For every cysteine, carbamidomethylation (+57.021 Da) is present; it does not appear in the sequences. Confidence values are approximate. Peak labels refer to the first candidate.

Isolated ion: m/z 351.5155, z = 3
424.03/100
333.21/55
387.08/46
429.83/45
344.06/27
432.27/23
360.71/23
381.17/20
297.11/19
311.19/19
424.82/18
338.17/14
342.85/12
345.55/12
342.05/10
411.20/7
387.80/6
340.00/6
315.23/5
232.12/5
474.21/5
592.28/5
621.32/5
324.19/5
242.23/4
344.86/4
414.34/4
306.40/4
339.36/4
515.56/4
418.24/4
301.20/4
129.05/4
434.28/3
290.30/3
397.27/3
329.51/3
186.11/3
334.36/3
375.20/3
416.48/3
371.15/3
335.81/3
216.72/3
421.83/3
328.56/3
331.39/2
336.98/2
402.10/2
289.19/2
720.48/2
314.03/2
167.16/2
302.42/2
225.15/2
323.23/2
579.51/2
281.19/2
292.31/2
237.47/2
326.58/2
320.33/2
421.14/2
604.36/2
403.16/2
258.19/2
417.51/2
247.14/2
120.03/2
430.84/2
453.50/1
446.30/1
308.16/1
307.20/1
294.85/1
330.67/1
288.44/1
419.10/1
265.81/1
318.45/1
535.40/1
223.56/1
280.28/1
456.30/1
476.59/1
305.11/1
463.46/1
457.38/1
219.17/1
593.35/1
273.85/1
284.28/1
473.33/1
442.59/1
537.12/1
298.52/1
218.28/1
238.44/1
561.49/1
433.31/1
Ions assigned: 232.12 -> y2, 333.21 -> y3, 432.27 -> y4, 216.72 -> y4^2+, 290.30 -> y5^2+, 434.28 -> y7^2+, 186.11 -> b2, 474.21 -> b4, 621.32 -> b5, 311.19 -> b5^2+, 720.48 -> b6, 360.71 -> b6^2+, 411.20 -> b7^2+, 315.23 -> y3-H2O, 297.11 -> b3-NH3, 345.55 -> parent-H2O^3+, 433.31 -> y4 iso1
Hits:
  GKQCFVTGR, probability 0.99
PTMs: only the fixed ones
Share of listed intensity explained: 30%
Bonds covered: 5 of 8
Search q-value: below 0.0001
Source protein: Large ribosomal subunit protein bL28 (rpmB, A6QGC4)
Protein positions: 2-10
Precursor neutral mass: 1051.525 Da
Residues the ladder does not order: G1-K2, Q3-C4, G8-R9

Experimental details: Sample source (organism): Staphylococcus aureus subsp. aureus str. Newman. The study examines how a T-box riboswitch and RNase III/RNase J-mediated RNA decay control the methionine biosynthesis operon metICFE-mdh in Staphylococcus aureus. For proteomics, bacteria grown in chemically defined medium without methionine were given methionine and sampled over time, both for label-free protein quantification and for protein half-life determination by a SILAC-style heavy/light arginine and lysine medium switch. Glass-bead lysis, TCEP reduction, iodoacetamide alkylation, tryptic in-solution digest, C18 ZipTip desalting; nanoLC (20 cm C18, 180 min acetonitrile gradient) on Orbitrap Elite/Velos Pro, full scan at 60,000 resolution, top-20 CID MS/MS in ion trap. Protein digestion was performed with trypsin. Precursor fragmentation: CID. Low-resolution MS/MS; allow 0.5 m/z on fragment masses.